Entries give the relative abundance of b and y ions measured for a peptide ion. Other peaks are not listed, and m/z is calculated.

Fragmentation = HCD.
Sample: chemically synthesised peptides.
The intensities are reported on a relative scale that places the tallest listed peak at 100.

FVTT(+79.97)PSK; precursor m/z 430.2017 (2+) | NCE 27
• 147.11 | 11 <y1>
• 234.14 | 3 <y2>
• 247.14 | 30 <b2>
• 307.13 | 2 <y5^2>
• 331.20 | 42 <y3>
• 512.21 | 3 <y4>
• 613.26 | 100 <y5>
• 712.33 | 32 <y6>

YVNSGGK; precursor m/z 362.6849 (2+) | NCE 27
• 147.11 | 4 <y1>
• 204.13 | 8 <y2>
• 261.16 | 17 <y3>
• 263.14 | 11 <b2>
• 348.19 | 22 <y4>
• 462.23 | 100 <y5>
• 561.30 | 44 <y6>

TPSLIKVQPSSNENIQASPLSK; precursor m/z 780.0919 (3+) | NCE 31
• 147.11 | 11 <y1>
• 199.11 | 42 <b2>
• 222.64 | 1 <y4^2>
• 234.14 | 39 <y2>
• 286.14 | 14 <b3>
• 347.23 | 6 <y3>
• 365.71 | 3 <y7^2>
• 399.22 | 27 <b4>
• 422.25 | 4 <y8^2>
• 434.27 | 2 <b8^2>
• 444.28 | 100 <y4>
• 479.27 | 2 <y9^2>
• 482.79 | 4 <b9^2>
• 512.31 | 34 <b5>
• 526.31 | 7 <b10^2>
• 531.31 | 51 <y5>
• 569.83 | 3 <b11^2>
• 602.35 | 67 <y6>
• 626.85 | 11 <b12^2>
• 640.40 | 8 <b6>
• 644.33 | 2 <y12^2>
• 691.37 | 29 <b13^2>
• 730.41 | 96 <y7>
• 736.37 | 30 <y14^2>
• 739.47 | 17 <b7>
• 748.39 | 22 <b14^2>
• 804.93 | 13 <b15^2>
• 843.49 | 38 <y8>
• 867.53 | 50 <b8>
• 868.96 | 2 <b16^2>
• 904.48 | 2 <b17^2>
• 913.98 | 13 <y17^2>
• 957.54 | 39 <y9>
• 970.53 | 12 <y18^2>
• 1027.07 | 4 <y19^2>
• 1051.61 | 6 <b10>
• 1053.07 | 2 <b20^2>
• 1070.58 | 19 <y20^2>
• 1086.58 | 13 <y10>
• 1096.58 | 3 <b21^2>
• 1119.11 | 2 <y21^2>
• 1138.65 | 6 <b11>
• 1200.62 | 10 <y11>
• 1252.69 | 3 <b12>
• 1287.65 | 11 <y12>
• 1374.69 | 5 <y13>
• 1381.73 | 4 <b13>
• 1471.74 | 17 <y14>
• 1495.78 | 3 <b14>
• 1608.86 | 2 <b15>
• 1698.87 | 2 <y16>